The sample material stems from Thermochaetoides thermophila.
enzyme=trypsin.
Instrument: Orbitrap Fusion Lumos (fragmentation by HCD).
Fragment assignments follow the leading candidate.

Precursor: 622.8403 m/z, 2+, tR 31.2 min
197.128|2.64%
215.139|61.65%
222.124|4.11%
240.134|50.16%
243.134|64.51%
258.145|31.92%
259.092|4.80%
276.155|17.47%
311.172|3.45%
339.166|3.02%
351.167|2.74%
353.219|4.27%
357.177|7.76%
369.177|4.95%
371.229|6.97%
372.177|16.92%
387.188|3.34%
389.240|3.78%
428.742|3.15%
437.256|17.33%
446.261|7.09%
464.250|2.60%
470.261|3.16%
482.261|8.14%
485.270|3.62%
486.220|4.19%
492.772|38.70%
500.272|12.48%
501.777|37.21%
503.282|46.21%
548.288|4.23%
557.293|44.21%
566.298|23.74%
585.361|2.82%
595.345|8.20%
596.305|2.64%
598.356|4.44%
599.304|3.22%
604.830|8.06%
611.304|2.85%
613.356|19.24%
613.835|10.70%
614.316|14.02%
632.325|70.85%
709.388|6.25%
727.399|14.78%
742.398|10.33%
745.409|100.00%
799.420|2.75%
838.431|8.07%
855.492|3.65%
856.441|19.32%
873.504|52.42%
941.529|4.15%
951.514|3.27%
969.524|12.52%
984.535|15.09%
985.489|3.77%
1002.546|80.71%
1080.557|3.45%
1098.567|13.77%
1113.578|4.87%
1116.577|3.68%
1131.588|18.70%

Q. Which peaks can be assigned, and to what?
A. a2 215.139, b2 243.134, y2-H2O 258.145, int EE 259.092, y2 276.155, int IEGG 357.177, int EEK-H2O 369.177, y3-H2O 371.229, b3 372.177, int EEK 387.188, y3 389.240, y8-NH3++ 428.742, y8++ 437.256, y4 446.261, b4-H2O 482.261, b9++ 485.270, y9-H2O++ 492.772, b4 500.272, y9++ 501.777, y5 503.282, y10-H2O++ 557.293, y10++ 566.298, a5 585.361, b5-H2O 595.345, b5 613.356, prec-H2O++ 613.835, y6 632.325, y7-H2O 727.399, b6 742.398, y7 745.409, b7 799.420, b8-H2O 838.431, y8-H2O 855.492, b8 856.441, y8 873.504, a9 941.529, b9-H2O 951.514, b9 969.524, y9-H2O 984.535, y9 1002.546, b10-H2O 1080.557, b10 1098.567, y10-H2O 1113.578, y10 1131.588

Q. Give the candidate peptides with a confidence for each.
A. LEEKIEGGLEK (prob. 0.99)

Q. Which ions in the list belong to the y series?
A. y2, y3, y4, y5, y6, y7, y8, y9 and y10.

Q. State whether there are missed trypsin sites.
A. Missed sites: 1, after K4.